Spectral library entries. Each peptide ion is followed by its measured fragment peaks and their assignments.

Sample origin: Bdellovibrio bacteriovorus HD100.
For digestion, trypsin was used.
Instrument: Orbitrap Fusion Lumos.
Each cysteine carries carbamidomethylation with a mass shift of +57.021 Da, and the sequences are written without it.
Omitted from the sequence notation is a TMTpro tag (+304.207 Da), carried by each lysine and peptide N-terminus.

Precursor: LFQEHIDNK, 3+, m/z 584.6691
147.076 | 461; 226.828 | 133
227.066 | 85; 229.118 | 73
230.170 | 121; 244.093 | 110
245.077 | 214; 262.103 | 449
305.214 | 182 (whole tag); 376.252 | 200
388.288 | 75; 418.299 | 149 (b1)
434.257 | 420; 451.320 | 326 (y1)
466.269 | 121; 480.267 | 189 (b5^2)
489.336 | 166; 537.302 | 87
565.297 | 702; 565.364 | 239 (b2)
566.350 | 107; 602.419 | 126
615.356 | 80; 636.370 | 118
664.366 | 629; 679.435 | 130
680.388 | 244 (y3); 693.425 | 140 (b3)
717.448 | 200; 728.441 | 80
765.411 | 107; 792.518 | 90
793.405 | 999; 822.466 | 401 (b4)
906.493 | 117; 1006.625 | 544
1010.630 | 200; 1012.641 | 385
1021.518 | 142; 1022.522 | 157
Certainty: secure, 99%

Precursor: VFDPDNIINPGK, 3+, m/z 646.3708
136.075 | 288; 159.091 | 437
213.087 | 106; 226.814 | 525
226.830 | 544; 230.170 | 106
303.201 | 224 (y3^2); 305.215 | 170 (whole tag)
327.130 | 233 (internal PDN); 343.196 | 90
388.288 | 87; 404.283 | 223 (b1)
418.298 | 134; 434.256 | 103
451.319 | 240 (y1); 491.293 | 172
497.255 | 65; 508.342 | 250 (y2)
531.382 | 74; 547.311 | 351
548.315 | 891; 551.350 | 117 (b2)
565.299 | 208; 605.394 | 648 (y3)
618.387 | 144; 619.388 | 401
666.378 | 999 (b3); 702.415 | 74 (y4-NH3)
712.368 | 143; 719.437 | 219 (y4)
745.332 | 63; 841.409 | 152
842.411 | 180; 878.454 | 246 (b5)
924.449 | 159; 942.459 | 195
943.460 | 196; 992.500 | 493 (b6)
1089.906 | 62; 1105.583 | 123 (b7)
Certainty: secure, 99%

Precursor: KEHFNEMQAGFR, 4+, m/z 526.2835
110.071 | 222 (immonium H); 120.081 | 320 (immonium F)
226.813 | 140; 226.829 | 182
230.170 | 72; 305.215 | 96 (whole tag)
325.879 | 260; 335.211 | 265 (b3^3)
355.265 | 56; 369.261 | 123 (b1^2)
374.903 | 72; 379.208 | 178 (y3)
384.233 | 93 (b4^3); 388.288 | 66
422.247 | 419 (b5^3); 433.783 | 731 (b2^2)
450.246 | 396 (y4); 451.320 | 476
465.262 | 287 (b6^3); 467.751 | 232
488.315 | 268; 502.312 | 999 (b3^2)
504.963 | 685; 517.284 | 150
517.786 | 415; 534.286 | 144
561.276 | 168 (y5-NH3); 578.303 | 364 (y5)
607.338 | 66; 632.867 | 88 (b5^2)
635.331 | 247; 676.373 | 138
678.878 | 83; 679.380 | 99
697.388 | 91 (b6^2); 709.345 | 258 (y6)
820.378 | 81 (y7-H2O); 838.387 | 176 (y7)
952.428 | 186 (y8); 1099.497 | 68 (y9)
Certainty: secure, 99%

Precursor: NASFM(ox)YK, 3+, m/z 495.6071
120.081 | 321 (immonium F); 214.086 | 88
226.815 | 143; 230.170 | 126
280.161 | 106; 305.214 | 196 (whole tag)
339.697 | 128; 349.213 | 104
388.288 | 133; 419.257 | 181 (b1)
449.268 | 107; 451.319 | 883 (y1)
475.318 | 91; 490.293 | 251 (b2)
534.357 | 91; 538.352 | 266
549.330 | 93 (a3); 559.315 | 346 (b3-H2O)
562.352 | 216; 577.326 | 473 (b3)
589.362 | 540; 614.382 | 500 (y2)
625.383 | 248; 632.404 | 231
645.383 | 112; 660.399 | 999
663.401 | 150; 696.401 | 98 (a4)
697.418 | 83 (y3-CH4SO); 706.385 | 94 (b4-H2O)
712.415 | 310; 724.394 | 270 (b4)
828.419 | 247; 828.507 | 115
829.417 | 303; 829.502 | 153
832.426 | 212; 833.522 | 88
834.519 | 160; 835.521 | 203
Certainty: secure, 99%